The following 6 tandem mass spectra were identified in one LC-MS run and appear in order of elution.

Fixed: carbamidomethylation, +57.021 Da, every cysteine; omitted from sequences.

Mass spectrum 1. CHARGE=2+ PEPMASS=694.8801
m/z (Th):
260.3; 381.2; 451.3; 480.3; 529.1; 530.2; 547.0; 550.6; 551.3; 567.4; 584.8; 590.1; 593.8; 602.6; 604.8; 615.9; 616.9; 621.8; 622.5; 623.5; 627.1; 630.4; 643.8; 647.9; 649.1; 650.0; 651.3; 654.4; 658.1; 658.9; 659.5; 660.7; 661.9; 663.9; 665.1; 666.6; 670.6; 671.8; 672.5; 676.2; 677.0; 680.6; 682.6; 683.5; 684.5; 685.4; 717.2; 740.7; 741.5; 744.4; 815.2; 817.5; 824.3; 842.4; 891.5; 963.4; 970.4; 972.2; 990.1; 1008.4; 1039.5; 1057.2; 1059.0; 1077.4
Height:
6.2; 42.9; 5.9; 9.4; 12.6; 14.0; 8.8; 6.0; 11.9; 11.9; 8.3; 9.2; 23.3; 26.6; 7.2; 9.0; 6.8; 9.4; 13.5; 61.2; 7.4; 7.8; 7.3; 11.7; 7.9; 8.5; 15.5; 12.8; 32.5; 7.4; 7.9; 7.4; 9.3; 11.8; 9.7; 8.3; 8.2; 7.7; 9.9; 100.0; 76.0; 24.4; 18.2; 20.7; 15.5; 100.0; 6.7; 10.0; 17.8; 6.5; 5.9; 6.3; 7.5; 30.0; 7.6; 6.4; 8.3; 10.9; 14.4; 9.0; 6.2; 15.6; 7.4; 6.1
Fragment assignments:
381.2,y3+ +SLR[Label:13C(6)]
480.3,y4+ +V
567.4,y5+ +S
654.4,y6+ +S
741.5,y7+ +S
842.4,y8+ +T
970.4,y9+ +Q
659.5,y12++ +LFS
1008.4,b10+
1039.5,y10-H2O+
530.2,b5-NH3+
630.4,b6-H2O+
891.5,b9-H2O+
685.4,precursor-H2O++
ID: ALFSQTSSSVSLR[Label:13C(6)]
Chance of being right: 99%
Calculated monoisotopic mass: 1387.7403 Da; Error: +3.9 ppm

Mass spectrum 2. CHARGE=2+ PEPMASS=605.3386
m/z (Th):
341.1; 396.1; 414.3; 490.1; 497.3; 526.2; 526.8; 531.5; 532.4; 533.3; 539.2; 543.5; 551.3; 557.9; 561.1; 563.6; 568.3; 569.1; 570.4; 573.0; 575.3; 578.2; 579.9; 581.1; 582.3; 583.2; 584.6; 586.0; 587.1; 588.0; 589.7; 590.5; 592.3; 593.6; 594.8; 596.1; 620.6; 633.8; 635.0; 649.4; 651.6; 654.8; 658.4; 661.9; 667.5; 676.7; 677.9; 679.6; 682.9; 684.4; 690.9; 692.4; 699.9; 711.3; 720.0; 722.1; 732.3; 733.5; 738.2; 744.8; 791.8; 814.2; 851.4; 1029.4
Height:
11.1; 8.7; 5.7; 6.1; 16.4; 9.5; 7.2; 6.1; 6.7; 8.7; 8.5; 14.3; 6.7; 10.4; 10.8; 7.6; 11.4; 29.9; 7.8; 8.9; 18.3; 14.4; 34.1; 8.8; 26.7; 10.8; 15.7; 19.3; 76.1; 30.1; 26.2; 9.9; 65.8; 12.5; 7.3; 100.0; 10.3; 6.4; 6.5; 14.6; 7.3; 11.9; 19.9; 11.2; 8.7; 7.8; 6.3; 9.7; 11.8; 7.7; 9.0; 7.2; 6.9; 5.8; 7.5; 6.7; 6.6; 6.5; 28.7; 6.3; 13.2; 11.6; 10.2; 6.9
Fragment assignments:
396.1,y3+ +TNR[Label:13C(6)]
497.3,y4+ +T
738.2,y7+ +AAV
851.4,y8+ +L
814.2,b8+
1029.4,b10+ +TN
578.2,y5-H2O+
341.1,b3-H2O+
ID: NPFLAAVTTNR[Label:13C(6)]
Chance of being right: 99%
Calculated monoisotopic mass: 1208.6609 Da; Error: +1.4 ppm

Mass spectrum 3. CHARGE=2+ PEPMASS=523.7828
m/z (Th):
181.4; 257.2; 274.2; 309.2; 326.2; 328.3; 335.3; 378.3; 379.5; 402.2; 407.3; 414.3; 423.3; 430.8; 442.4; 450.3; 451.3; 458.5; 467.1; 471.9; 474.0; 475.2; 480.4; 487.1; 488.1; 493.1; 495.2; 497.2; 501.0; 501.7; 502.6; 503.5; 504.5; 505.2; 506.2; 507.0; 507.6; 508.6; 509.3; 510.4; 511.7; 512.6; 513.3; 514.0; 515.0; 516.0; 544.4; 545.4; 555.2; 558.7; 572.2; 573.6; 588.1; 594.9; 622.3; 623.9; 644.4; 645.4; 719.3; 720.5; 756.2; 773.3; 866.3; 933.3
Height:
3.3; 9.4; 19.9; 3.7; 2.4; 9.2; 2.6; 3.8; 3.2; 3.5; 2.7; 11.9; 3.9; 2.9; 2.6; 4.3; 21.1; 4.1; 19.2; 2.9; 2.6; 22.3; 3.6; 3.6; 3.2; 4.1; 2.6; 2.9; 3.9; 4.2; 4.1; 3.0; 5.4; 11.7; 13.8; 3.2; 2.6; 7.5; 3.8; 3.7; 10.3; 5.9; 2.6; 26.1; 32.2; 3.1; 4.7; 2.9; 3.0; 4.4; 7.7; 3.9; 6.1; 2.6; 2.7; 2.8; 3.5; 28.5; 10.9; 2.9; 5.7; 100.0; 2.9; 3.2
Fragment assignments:
328.3,y2+ +FR[Label:13C(6)]
475.2,y3+ +F
645.4,y5+ +GL
773.3,y6+ +Q
467.1,y7++ +C
274.2,b2+ +LC
402.2,b3+ +Q
572.2,b5+ +GL
719.3,b6+ +F
866.3,b7+ +F
555.2,b5-NH3+
515.0,precursor-H2O++
ID: LCQGLFFR[Label:13C(6)]
Chance of being right: 99%
Calculated monoisotopic mass: 1045.5475 Da; Error: +3.4 ppm

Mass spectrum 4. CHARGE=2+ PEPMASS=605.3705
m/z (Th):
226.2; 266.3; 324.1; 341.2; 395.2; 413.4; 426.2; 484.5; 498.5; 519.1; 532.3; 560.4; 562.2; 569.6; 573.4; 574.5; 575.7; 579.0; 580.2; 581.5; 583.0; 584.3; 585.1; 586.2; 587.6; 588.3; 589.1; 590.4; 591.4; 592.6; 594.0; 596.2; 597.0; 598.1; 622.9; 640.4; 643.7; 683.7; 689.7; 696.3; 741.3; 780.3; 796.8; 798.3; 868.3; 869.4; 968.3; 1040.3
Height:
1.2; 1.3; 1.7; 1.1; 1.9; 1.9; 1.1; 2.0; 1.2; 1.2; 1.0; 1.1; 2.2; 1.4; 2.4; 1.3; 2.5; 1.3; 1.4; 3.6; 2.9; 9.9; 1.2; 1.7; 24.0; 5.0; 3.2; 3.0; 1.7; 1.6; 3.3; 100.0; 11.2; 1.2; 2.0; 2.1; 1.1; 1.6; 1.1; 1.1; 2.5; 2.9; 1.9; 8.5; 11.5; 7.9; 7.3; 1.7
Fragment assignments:
640.4,y5+
741.3,y6+ +T
798.3,y7+ +G
484.5,y9++ +VA
596.2,precursor-H2O++
ID: QIVAGTNLFIK[Label:13C(6)]
Chance of being right: 99%
Calculated monoisotopic mass: 1208.7224 Da; Error: +3.3 ppm

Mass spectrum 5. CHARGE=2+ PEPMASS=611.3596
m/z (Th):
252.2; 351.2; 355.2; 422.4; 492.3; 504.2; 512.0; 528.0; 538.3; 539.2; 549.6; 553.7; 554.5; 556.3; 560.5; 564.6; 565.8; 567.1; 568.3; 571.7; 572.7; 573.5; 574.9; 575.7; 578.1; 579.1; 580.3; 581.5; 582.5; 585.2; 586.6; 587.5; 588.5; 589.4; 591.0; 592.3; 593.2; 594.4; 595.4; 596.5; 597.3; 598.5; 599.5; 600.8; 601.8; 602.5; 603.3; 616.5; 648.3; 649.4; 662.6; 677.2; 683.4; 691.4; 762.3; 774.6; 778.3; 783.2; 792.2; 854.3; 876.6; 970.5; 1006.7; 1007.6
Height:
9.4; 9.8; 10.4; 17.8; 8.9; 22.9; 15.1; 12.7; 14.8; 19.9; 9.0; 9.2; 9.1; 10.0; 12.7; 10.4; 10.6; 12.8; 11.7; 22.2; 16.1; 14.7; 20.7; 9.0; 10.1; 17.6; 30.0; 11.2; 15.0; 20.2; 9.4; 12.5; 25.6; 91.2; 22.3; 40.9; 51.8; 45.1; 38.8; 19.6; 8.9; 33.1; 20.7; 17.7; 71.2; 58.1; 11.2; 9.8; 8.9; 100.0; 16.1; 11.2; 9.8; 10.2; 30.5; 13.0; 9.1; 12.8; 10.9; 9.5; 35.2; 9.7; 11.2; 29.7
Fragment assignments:
252.2,y2+ +AR[Label:13C(6)]
351.2,y3+ +V
422.4,y4+ +A
592.3,y6+ +GL
649.4,y7+ +G
876.6,y9+ +NL
1007.6,y10+ +M
970.5,b10+
556.3,b5-NH3+
602.5,precursor-H2O++
ID: TLMNLGGLAVAR[Label:13C(6)]
Chance of being right: 99%
Calculated monoisotopic mass: 1220.7007 Da; Error: +3.3 ppm

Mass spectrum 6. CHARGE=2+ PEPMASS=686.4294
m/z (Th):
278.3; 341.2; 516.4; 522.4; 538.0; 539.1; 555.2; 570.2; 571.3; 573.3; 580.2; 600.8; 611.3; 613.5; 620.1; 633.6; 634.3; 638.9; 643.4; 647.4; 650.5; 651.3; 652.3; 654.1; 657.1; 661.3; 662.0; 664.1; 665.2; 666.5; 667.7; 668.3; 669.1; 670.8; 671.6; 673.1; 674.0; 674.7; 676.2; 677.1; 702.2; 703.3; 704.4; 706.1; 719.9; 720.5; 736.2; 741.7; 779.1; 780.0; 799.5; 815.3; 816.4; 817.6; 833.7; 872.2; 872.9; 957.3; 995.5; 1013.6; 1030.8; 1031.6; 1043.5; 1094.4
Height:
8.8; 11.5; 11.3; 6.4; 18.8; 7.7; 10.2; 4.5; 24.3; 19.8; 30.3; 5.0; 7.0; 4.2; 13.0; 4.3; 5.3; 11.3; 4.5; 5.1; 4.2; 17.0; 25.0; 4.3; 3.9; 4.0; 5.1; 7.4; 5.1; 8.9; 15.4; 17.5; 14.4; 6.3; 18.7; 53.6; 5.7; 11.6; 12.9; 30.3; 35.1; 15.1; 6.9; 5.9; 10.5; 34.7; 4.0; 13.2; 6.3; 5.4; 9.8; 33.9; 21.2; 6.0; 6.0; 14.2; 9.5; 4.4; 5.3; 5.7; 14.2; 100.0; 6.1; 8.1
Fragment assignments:
573.3,y5+
720.5,y6+ +F
1031.6,y9+ +PTI
516.4,y9++
580.2,y10++ +Q
341.2,b3+ +VLQ
652.3,b6+ +PTI
799.5,b7+ +F
995.5,b9+ +PV
555.2,y5-H2O+
1013.6,y9-H2O+
571.3,y10-H2O++
634.3,b6-H2O+
677.1,precursor-H2O++
ID: VLQPTIFPVVPR[Label:13C(6)]
Chance of being right: 99%
Calculated monoisotopic mass: 1370.8381 Da; Error: +4.5 ppm

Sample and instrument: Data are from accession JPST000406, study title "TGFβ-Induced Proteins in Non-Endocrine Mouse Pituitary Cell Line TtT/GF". The sample is from Mus musculus. Recorded for this sample: strain: TtT/GF; material: cultured cells; silac mix: vehicle (light) and SB431542 TGFβ receptor I inhibitor (heavy); fraction: fraction 24. Peptides were produced with trypsin as the protease. MS used: LTQ Orbitrap. Fragment tolerance: 0.5 m/z.